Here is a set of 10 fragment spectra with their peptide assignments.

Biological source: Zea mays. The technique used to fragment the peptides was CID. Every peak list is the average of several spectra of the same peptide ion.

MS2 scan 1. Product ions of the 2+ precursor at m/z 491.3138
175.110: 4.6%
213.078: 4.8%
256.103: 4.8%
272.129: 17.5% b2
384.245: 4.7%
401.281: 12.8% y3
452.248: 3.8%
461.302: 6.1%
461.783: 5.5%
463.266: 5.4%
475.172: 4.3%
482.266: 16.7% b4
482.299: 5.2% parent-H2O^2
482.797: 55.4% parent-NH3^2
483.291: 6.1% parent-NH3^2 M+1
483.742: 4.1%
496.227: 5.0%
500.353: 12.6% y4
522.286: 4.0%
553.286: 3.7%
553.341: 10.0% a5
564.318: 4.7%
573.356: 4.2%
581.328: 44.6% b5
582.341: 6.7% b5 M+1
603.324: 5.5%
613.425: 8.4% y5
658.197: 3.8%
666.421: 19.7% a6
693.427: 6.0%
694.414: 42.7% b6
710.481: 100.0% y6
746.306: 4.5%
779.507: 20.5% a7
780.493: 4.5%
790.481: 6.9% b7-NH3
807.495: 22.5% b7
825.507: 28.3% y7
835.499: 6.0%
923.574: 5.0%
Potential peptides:
#1 RDPIVILR | 99%
Modified residues: none

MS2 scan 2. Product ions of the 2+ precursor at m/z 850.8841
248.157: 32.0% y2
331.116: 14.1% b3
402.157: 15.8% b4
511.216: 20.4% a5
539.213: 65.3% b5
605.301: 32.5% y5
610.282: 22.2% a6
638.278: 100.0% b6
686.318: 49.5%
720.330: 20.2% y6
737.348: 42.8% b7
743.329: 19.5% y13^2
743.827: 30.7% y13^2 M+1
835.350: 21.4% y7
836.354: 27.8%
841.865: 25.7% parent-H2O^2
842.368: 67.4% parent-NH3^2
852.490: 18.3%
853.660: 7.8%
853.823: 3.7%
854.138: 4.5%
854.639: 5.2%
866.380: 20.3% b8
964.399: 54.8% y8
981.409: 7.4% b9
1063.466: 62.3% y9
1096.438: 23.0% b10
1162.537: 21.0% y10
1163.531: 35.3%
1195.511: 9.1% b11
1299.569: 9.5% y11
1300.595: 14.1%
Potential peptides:
#1 TNDAHVVEDDVEETK | 99%
Modified residues: none

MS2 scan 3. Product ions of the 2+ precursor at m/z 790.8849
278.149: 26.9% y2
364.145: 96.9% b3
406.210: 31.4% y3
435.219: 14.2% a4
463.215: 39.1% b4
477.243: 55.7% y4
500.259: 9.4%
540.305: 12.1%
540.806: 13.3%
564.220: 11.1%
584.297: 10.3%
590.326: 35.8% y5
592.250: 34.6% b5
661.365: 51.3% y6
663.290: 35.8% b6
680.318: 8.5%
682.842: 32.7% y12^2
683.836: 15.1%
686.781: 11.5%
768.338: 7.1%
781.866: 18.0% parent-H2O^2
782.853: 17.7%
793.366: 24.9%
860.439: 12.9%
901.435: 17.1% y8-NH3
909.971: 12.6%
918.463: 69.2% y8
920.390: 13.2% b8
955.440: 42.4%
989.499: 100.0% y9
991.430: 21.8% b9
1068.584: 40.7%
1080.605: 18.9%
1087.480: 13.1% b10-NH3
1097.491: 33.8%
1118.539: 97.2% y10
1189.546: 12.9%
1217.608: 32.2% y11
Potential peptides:
#1 SEFVEAQEALAQMK | 99%
Modified residues: none

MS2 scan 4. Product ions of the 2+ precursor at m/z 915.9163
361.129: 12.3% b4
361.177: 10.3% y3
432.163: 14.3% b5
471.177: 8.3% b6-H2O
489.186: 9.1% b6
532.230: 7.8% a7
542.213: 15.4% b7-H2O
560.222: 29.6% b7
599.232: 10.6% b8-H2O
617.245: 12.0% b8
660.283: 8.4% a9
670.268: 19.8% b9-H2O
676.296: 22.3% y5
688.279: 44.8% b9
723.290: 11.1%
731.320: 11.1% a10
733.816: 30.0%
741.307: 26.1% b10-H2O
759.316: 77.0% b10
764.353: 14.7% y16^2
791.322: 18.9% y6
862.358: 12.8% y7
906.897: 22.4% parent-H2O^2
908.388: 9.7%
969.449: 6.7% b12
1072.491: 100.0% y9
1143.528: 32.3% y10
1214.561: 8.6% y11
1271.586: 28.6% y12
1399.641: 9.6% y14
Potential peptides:
#1 SSEGAGAGAAPLADWEGER | 99%
Modified residues: none

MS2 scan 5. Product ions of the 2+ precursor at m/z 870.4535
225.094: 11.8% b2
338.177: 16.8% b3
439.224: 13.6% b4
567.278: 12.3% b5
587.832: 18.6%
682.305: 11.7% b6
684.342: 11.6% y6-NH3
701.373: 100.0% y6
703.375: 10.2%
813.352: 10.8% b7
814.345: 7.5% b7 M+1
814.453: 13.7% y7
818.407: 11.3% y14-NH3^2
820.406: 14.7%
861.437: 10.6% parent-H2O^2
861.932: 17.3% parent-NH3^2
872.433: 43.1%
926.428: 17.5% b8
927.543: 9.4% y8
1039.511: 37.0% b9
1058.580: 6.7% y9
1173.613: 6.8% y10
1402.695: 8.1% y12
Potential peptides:
#1 SHLTQDMLIPNTELK | 99%
Modified residues: none

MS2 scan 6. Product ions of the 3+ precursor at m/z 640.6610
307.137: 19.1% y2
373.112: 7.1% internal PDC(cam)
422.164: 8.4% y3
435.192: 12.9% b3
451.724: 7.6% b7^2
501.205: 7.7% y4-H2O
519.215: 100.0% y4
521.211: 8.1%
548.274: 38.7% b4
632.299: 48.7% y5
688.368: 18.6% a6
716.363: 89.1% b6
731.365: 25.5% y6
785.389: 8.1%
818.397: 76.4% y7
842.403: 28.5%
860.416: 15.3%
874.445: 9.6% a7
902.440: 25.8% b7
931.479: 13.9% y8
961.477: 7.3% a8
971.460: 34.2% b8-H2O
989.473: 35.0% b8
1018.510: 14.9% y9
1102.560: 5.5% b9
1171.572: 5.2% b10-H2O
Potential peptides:
#1 RYDLPAWSISVLPDC(cam)K | 99%
Modified residues: carbamidomethylation on C15

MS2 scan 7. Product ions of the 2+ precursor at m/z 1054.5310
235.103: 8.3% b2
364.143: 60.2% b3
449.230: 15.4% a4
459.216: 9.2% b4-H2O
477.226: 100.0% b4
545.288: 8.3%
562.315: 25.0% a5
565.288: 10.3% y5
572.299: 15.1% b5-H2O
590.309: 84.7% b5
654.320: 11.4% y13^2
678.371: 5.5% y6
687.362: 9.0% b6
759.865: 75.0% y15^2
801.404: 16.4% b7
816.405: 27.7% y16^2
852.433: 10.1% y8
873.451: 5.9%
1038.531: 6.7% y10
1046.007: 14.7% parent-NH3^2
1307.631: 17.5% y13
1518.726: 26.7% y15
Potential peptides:
#1 SFEILPNPGDSVSSLSFSPK | 99%
Modified residues: none

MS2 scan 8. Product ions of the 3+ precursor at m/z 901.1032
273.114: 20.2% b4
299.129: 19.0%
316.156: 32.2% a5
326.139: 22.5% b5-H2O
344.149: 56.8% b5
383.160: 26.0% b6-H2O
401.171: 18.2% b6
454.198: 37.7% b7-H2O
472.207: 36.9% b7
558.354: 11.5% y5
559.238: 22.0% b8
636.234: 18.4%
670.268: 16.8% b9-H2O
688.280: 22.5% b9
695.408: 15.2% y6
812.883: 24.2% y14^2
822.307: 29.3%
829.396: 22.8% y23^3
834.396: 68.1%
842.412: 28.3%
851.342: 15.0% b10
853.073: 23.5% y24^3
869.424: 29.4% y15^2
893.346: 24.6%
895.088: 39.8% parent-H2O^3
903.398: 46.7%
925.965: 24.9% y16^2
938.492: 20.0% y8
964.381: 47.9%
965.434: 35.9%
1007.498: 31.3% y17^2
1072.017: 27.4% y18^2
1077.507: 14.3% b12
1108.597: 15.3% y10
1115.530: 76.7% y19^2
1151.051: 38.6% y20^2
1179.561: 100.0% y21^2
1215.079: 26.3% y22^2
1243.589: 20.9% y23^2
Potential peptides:
#1 SGAGAGASEYLIEEEEGLNEHNVVVK | 99%
Modified residues: none

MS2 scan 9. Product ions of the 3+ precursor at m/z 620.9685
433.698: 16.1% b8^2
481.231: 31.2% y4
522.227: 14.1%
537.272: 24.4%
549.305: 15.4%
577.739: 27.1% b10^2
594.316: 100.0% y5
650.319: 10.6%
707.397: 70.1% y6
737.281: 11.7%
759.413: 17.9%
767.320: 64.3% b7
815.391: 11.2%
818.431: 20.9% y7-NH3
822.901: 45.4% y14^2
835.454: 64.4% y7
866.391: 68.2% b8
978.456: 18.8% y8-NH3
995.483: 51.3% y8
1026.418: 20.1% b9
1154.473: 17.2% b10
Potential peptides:
#1 SEGLHNEVC(cam)QILNGYK | 90%
Modified residues: carbamidomethylation on C9

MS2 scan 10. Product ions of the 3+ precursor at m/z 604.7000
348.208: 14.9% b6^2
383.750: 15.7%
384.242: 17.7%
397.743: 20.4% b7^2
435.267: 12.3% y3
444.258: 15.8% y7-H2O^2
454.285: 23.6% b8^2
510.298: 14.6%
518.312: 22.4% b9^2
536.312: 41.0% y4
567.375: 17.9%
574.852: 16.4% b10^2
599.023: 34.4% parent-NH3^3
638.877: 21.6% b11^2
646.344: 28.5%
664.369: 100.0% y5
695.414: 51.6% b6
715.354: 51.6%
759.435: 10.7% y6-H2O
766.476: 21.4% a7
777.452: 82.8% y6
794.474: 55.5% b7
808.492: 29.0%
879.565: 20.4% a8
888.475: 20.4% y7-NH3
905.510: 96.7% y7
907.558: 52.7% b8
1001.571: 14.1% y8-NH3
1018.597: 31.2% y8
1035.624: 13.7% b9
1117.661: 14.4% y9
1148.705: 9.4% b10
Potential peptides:
#1 RKPLAEVLQLQTIFR | 99%
Modified residues: none